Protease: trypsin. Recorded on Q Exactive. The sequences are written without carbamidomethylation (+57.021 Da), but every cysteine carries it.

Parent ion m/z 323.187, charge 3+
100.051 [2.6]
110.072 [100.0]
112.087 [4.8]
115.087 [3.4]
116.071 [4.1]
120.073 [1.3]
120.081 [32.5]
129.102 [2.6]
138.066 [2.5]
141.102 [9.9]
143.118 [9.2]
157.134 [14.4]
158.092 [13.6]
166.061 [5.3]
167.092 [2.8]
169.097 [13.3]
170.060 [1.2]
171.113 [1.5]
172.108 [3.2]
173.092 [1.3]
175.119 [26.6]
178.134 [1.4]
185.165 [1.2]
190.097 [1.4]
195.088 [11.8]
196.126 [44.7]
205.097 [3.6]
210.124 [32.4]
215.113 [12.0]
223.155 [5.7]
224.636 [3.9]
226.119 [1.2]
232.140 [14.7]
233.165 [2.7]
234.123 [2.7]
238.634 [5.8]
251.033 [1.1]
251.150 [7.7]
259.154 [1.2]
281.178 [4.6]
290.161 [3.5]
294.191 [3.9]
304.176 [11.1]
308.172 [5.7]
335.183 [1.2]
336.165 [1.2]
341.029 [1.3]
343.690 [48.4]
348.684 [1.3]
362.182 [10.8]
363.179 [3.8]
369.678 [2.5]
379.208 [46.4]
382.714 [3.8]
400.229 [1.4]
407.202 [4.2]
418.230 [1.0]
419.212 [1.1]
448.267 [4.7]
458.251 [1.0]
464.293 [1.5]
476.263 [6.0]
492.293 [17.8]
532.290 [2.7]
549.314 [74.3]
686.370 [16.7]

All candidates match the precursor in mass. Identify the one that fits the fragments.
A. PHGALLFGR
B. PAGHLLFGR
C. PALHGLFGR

Chosen: C (PALHGLFGR). Matched b and y ions per candidate: 7 for A, 10 for B and 12 for C.

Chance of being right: 99%
Fragment annotation: 110.072 Imm-H, 112.087 Imm-R-NH3, 120.081 Imm-F, 141.102 a2, 143.118 GL-CO internal, 158.092 y1-NH3, 167.092 HG-CO internal, 169.097 b2, 171.113 GL internal, 175.119 y1, 195.088 HG internal, 205.097 FG internal, 210.124 b4^2, 215.113 y2-NH3, 223.155 LH-CO internal, 232.140 y2, 238.634 b5^2, 251.150 LH internal, 308.172 LHG internal, 343.690 y6^2, 362.182 y3-NH3, 379.208 y3, 400.229 y7^2, 448.267 a5, 458.251 b5-H2O, 476.263 b5, 492.293 y4, 532.290 y5-NH3, 549.314 y5, 686.370 y6